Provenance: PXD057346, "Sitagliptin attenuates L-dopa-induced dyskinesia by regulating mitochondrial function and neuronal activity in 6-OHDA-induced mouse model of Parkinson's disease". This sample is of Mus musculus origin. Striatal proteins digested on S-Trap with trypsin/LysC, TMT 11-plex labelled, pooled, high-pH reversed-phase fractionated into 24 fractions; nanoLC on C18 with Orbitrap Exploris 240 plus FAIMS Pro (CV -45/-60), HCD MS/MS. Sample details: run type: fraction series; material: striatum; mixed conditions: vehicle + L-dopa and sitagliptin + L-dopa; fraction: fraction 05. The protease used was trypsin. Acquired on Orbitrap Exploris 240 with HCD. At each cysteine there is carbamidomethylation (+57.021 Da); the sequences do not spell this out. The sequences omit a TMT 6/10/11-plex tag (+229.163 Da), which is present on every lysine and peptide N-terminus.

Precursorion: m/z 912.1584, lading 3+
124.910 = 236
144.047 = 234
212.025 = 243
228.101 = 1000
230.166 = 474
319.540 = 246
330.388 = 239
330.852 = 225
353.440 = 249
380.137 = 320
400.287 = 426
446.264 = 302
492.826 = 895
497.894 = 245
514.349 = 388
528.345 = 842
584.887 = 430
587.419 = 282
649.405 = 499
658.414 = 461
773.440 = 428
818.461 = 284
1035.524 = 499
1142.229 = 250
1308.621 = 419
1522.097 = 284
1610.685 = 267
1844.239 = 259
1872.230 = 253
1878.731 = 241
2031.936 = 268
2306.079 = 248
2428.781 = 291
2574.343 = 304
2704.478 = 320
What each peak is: y(4) at 446.264; y(6) at 658.414; y(7) at 773.440; y(9) at 1035.524; y(12) at 1308.621; b(1) at 587.419; b(3)^2+ at 400.287; b(6)^2+ at 492.826; b(7)^2+ at 528.345; b(8)^2+ at 584.887; b(9)^2+ at 649.405; cleaved tag at 230.166
Candidate peptides:
#1 KVLAGGALEESGEFDDLVSALR: good
Mods: only the fixed ones; Calculated mass: 2733.4955 Da; Mass error: -15.4 ppm; Bond coverage: 11 of 21; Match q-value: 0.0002; Protein: Disheveled-associated activator of morphogenesis 2 (Daam2, Q80U19); Location: 1057-1078; Observed mass: 2733.453 Da